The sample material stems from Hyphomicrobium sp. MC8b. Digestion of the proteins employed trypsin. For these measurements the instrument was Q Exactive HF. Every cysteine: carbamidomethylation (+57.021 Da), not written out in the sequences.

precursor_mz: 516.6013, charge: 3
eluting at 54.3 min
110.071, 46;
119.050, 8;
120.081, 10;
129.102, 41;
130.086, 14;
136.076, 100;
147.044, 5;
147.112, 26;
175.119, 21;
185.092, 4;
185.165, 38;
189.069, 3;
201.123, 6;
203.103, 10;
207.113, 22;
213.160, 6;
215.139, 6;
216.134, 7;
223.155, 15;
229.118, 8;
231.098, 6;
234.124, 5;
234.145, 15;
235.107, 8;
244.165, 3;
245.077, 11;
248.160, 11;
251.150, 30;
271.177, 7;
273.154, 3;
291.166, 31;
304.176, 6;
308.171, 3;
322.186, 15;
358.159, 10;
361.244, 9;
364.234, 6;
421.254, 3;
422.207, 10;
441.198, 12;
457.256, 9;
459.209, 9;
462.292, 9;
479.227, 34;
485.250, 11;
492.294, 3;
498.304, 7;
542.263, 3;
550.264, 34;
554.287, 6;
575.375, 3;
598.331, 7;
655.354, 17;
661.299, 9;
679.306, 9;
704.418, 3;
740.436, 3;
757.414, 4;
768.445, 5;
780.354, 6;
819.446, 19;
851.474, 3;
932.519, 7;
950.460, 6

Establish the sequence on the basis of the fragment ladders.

The neutral mass is 1546.782 Da for the 3+ precursor at m/z 516.6013.

In the y series, reading runs from the C-terminus and begins at water plus a proton (19.018):
y1 147.112: +128.094 = K
y2 234.145: +87.033 = S
y3 291.166: +57.021 = G
y4 422.207: +131.041 = M
y5 479.227: +57.020 = G
y6 550.264: +71.037 = A
y7 679.306: +129.042 = E
y8 780.354: +101.048 = T
y10 950.460: +170.106 = possibly A + V, or G + L/I (order not shown)
Intact peptide (MH+) less the final y ion: 597.33 = a gap, left open

b series from the N-terminal end, starting value H+ (1.007):
b2 235.107: +234.100 = possibly A + Y, or F + S, or H + P (order not shown)
b4 485.250: +250.143 = possibly H + L/I (order not shown)
b5 598.331: +113.081 = L/I
b6 655.354: +57.023 = G
b7 768.445: +113.091 = L/I

So far the sequence reads {234.100}{250.143}LGLTEAGMGSK, with masses in place of the unread parts. Leu and Ile weigh the same, so both are written L.

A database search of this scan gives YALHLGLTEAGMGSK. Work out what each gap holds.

234.100 = YA (calculated 234.100)
250.143 = LH (calculated 250.143)
Peptide mass: 1546.781 Da (calculated).

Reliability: 0.99
Explained peaks: y1 at 147.112, y2 at 234.145, y3 at 291.166, y4 at 422.207, y5 at 479.227, y6 at 550.264, y7 at 679.306, y8 at 780.354, y10 at 950.460, b2 at 235.107, b4 at 485.250, b5 at 598.331, b6 at 655.354, b7 at 768.445, y1-H2O at 129.102, y1-NH3 at 130.086, y2-H2O at 216.134, y3-H2O at 273.154, y7-H2O at 661.299, b4-H2O²⁺ at 234.124, b8-H2O at 851.474, a2 at 207.113, a4 at 457.256, int(GM) at 189.069, int(TE-CO) at 203.103, int(LT) at 215.139, int(LH-CO) at 223.155, int(TE) at 231.098, int(LH) at 251.150, int(HLG) at 308.171, int(ALH) at 322.186, int(LHL) at 364.234, int(LHLG) at 421.254, immonium H at 110.071, immonium Y at 136.076
Apparently also in the isolation window: VLDELTLTK (2+, m/z 516.30): b2 at 213.160, y2 at 248.160, y3 at 361.244, y4 at 462.292, y5 at 575.375, y6 at 704.418, y7 at 819.446